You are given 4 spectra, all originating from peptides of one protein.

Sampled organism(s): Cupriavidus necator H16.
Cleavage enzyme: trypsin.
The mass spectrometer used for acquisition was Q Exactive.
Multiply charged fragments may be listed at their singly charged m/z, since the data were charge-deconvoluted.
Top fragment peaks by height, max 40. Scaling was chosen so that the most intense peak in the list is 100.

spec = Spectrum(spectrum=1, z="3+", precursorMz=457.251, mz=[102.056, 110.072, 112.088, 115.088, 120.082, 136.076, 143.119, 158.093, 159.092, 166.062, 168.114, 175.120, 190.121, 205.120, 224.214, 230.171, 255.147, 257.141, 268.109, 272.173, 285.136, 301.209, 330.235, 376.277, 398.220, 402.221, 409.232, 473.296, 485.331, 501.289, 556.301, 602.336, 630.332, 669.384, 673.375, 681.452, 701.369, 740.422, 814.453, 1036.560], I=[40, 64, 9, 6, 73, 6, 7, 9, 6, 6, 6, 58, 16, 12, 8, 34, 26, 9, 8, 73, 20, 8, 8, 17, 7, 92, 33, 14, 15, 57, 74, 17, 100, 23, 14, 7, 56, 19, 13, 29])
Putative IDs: {"[+229.1629]-GDVEALFHPR": "confident"}
Peak assignments: [(102.056, "imm(E)"), (110.072, "imm(H)"), (112.088, "imm(R-NH3)"), (120.082, "imm(F)"), (158.093, "y1-NH3+"), (175.120, "y1+"), (205.120, "y3++"), (230.171, "whole tag"), (255.147, "y2-NH3+"), (257.141, "int(FH-CO)"), (272.173, "y2+"), (285.136, "int(FH)"), (398.220, "int(LFH)"), (402.221, "b2+"), (409.232, "y3+"), (473.296, "a3+"), (501.289, "b3+"), (556.301, "y4+"), (602.336, "a4+"), (630.332, "b4+"), (669.384, "y5+"), (673.375, "a5+"), (701.369, "b5+"), (740.422, "y6+"), (814.453, "b6+")]

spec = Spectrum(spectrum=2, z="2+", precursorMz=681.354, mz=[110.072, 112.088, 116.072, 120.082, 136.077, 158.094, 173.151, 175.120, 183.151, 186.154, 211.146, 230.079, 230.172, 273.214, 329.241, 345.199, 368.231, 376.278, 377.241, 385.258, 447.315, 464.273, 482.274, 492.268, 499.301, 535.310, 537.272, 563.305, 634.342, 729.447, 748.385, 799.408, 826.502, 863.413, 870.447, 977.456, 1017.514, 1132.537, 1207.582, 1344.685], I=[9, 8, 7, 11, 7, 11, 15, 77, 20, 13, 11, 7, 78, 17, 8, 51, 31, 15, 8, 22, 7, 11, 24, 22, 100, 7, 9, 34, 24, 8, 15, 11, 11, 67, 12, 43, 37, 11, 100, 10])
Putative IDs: {"[+229.1629]-DFAANDNPIR": "confident"}
Peak assignments: [(112.088, "imm(R-NH3)"), (120.082, "imm(F)"), (158.094, "y1-NH3+"), (175.120, "y1+"), (183.151, "int(PI-CO)"), (211.146, "int(PI)"), (230.079, "int(ND)"), (230.172, "whole tag"), (345.199, "b1+"), (368.231, "y3-NH3+"), (385.258, "y3+"), (464.273, "a2+"), (482.274, "y4-NH3+"), (492.268, "b2+"), (499.301, "y4+"), (535.310, "a3+"), (563.305, "b3+"), (634.342, "b4+"), (748.385, "b5+"), (799.408, "y7+"), (863.413, "b6+"), (870.447, "y8+"), (977.456, "b7+"), (1017.514, "y9+")]

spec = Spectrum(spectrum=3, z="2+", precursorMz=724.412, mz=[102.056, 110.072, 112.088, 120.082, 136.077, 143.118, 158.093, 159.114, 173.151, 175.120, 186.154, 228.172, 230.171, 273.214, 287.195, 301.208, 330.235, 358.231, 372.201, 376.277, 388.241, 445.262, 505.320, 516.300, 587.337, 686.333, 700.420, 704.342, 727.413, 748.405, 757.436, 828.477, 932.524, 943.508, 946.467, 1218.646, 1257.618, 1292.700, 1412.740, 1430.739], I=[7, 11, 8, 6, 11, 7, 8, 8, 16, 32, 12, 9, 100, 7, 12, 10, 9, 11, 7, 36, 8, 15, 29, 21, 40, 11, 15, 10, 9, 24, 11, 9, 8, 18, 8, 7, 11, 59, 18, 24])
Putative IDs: {"[+229.1629]-GASAAIGADEK[+229.1629]": "confident"}
Peak assignments: [(102.056, "imm(E)"), (230.171, "whole tag"), (287.195, "b1+"), (330.235, "a2+"), (358.231, "b2+"), (376.277, "y1+"), (445.262, "b3+"), (505.320, "y2+"), (516.300, "b4+"), (587.337, "b5+"), (700.420, "b6+"), (748.405, "y5+"), (757.436, "b7+"), (828.477, "b8+"), (932.524, "y7+"), (943.508, "b9+")]

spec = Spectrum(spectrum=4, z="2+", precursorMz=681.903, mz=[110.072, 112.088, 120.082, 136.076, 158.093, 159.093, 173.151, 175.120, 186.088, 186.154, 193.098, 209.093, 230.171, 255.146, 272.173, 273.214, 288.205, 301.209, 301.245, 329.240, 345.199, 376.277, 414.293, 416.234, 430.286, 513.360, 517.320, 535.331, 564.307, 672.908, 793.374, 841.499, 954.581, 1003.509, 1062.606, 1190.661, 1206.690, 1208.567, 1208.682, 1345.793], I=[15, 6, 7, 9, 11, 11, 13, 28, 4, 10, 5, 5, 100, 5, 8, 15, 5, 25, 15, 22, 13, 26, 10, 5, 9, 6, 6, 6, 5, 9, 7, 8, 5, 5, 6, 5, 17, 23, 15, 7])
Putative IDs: {"[+229.1629]-AVGVVGELHPR": "probable"}
Peak assignments: [(110.072, "imm(H)"), (112.088, "imm(R-NH3)"), (158.093, "y1-NH3+"), (175.120, "y1+"), (230.171, "whole tag"), (255.146, "y2-NH3+"), (272.173, "y2+"), (273.214, "a1+"), (301.209, "b1+"), (672.908, "precursor-H2O++"), (841.499, "b7+"), (954.581, "b8+"), (1062.606, "y10+")]

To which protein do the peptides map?
Phenylalanine--tRNA ligase beta subunit (pheT, Q0KBY8).

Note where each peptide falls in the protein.
DFAANDNPIR (532-541), GDVEALFHPR (634-643), AVGVVGELHPR (669-679), GASAAIGADEK (764-774).

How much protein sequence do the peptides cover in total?
The peptides cover 42 of the 815 residues, i.e. 5%.